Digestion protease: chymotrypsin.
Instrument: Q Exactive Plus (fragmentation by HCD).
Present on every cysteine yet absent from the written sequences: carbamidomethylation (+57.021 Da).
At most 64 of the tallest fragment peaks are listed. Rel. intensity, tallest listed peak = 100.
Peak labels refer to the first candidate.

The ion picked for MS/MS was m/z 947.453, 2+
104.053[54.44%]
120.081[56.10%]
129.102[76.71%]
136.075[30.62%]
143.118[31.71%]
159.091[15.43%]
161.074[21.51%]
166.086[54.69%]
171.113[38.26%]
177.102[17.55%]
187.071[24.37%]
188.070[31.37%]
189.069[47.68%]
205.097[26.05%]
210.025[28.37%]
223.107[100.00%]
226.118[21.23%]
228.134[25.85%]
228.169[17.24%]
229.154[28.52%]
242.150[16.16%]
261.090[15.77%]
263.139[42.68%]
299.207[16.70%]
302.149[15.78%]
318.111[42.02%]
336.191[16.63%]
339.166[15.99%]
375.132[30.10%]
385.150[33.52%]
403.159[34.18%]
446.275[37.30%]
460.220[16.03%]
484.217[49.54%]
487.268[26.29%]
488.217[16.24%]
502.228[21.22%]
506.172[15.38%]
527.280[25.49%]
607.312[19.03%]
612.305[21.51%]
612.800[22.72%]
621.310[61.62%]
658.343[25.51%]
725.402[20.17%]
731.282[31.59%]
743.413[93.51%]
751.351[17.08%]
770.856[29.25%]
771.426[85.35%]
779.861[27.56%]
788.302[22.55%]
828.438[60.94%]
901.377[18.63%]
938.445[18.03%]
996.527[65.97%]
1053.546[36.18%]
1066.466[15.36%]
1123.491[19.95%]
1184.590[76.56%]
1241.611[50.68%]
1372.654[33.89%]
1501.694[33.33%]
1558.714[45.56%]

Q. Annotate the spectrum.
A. immonium M (104.053) | immonium F (120.081) | int GI-CO (143.118) | int GM-CO (161.074) | y1 (166.086) | int GI (171.113) | int EG (187.071) | int GM (189.069) | y2-H2O (205.097) | y2 (223.107) | int GPA (226.118) | int NI (228.134) | int ME (261.090) | b3 (299.207) | int GME (318.111) | y3 (336.191) | int GMEG (375.132) | b5 (487.268) | b12^2+ (527.280) | b14-H2O^2+ (612.305) | b14-NH3^2+ (612.800) | b14^2+ (621.310) | b16^2+ (751.351) | b17-H2O^2+ (770.856) | b17^2+ (779.861) | b9 (828.438) | prec-H2O^2+ (938.445) | b11 (996.527) | b12 (1053.546) | y11 (1066.466) | y12 (1123.491) | b13 (1184.590) | b14 (1241.611) | b15 (1372.654) | b16 (1501.694) | b17 (1558.714)

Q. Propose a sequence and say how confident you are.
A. KGIGMGNIGPAGMGMEGIGF (prob. 0.99)

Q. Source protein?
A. Heterogeneous nuclear ribonucleoprotein M (HNRNPM, P52272), residues 322 to 341.

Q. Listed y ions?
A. y1, y2, y3, y11 and y12.